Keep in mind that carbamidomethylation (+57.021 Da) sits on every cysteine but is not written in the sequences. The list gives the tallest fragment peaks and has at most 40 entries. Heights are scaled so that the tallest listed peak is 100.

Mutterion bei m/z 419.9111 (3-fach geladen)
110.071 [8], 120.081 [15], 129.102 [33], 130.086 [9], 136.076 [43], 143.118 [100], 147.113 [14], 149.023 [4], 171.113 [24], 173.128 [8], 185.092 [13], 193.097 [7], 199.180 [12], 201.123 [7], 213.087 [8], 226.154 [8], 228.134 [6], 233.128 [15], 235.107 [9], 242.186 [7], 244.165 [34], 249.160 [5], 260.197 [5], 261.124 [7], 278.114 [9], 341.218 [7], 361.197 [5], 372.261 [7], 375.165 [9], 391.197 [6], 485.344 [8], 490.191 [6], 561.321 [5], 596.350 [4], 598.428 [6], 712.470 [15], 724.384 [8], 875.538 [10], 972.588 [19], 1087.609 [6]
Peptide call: GLDPYNILKPK
Confidence in the match: 0.99
Mods: none; Elemental formula: C59H96N14O16; Monoisotopic mass: 1256.7129 Da; Precursor error: -1.1 ppm; Explained intensity: 80%; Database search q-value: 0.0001; From protein: Cytochrome c oxidase subunit 5B, mitochondrial (cox5bb, A0AB13A3X0); Protein positions: 56-66; Neutral mass: 1256.711 Da; Order not fixed by the main ion series: G1-L2
Peak labels:
110.071 [8] <?>, 120.081 [15] <?>, 129.102 [33] <y1-H2O>, 130.086 [9] <y1-NH3>, 136.076 [43] <imm(Y)>, 143.118 [100] <a2>, 147.113 [14] <y1>, 149.023 [4] <?>, 171.113 [24] <b2>, 173.128 [8] <?>, 185.092 [13] <DP-CO internal>, 193.097 [7] <?>, 199.180 [12] <?>, 201.123 [7] <?>, 213.087 [8] <DP internal>, 226.154 [8] <y2-H2O>, 228.134 [6] <NI internal>, 233.128 [15] <PY-CO internal>, 235.107 [9] <?>, 242.186 [7] <LK internal>, 244.165 [34] <y2>, 249.160 [5] <?>, 260.197 [5] <?>, 261.124 [7] <PY internal>, 278.114 [9] <YN internal>, 341.218 [7] <NIL internal>, 361.197 [5] <?>, 372.261 [7] <y3>, 375.165 [9] <PYN internal>, 391.197 [6] <YNI internal>, 485.344 [8] <y4>, 490.191 [6] <DPYN internal>, 561.321 [5] <?>, 596.350 [4] <?>, 598.428 [6] <y5>, 712.470 [15] <y6>, 724.384 [8] <?>, 875.538 [10] <y7>, 972.588 [19] <y8>, 1087.609 [6] <y9>

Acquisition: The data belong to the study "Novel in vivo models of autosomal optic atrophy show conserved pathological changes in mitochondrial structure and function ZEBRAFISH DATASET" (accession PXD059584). Taxon: Danio rerio. Sample conditions: material: larval heads. Proteins were digested with trypsin. Spectrometer: Q Exactive. The software merged each recognised isotope cluster into one peak at charge 1.